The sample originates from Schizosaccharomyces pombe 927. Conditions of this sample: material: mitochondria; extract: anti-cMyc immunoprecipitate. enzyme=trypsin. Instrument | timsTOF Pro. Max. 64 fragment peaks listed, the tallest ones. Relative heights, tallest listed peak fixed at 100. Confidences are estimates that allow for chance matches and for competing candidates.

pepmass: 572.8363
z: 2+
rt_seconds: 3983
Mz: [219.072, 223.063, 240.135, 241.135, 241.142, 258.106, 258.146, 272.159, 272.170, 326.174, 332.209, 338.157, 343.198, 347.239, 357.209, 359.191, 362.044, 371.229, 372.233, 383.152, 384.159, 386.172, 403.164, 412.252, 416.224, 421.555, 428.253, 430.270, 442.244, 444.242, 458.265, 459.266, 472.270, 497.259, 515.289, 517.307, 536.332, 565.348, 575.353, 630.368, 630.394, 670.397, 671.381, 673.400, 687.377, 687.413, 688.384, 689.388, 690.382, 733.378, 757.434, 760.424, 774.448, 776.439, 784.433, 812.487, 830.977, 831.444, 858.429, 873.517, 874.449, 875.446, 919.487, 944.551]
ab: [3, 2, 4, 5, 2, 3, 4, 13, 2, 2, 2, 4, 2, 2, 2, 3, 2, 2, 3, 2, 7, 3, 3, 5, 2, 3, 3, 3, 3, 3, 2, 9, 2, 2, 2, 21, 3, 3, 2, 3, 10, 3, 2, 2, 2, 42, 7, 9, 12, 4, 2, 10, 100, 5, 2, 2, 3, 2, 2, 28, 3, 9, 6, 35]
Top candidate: SLAVSGLSVVGR
Estimated confidence: 99%
Alternative assignments: none
Modified residues: none; Theoretical neutral mass: 1143.6612 Da; Cleavages seen: 6 of 11; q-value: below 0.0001; Protein: DNA topoisomerase 2 (top2, P08096); Measured neutral mass: 1143.658 Da; Residues whose order the peaks leave open: S1-L2, S8-R12
Marked peaks:
774.448 → y8
687.413 → y7
944.551 → y10
873.517 → y9
517.307 → y5
272.159 → b3
630.394 → y6
240.135 → int. AVS-H2O
258.146 → int. AVS
428.253 → y9-H2O^2
670.397 → y7-NH3
343.198 → int. SVVG
371.229 → b4
515.289 → b6
458.265 → b5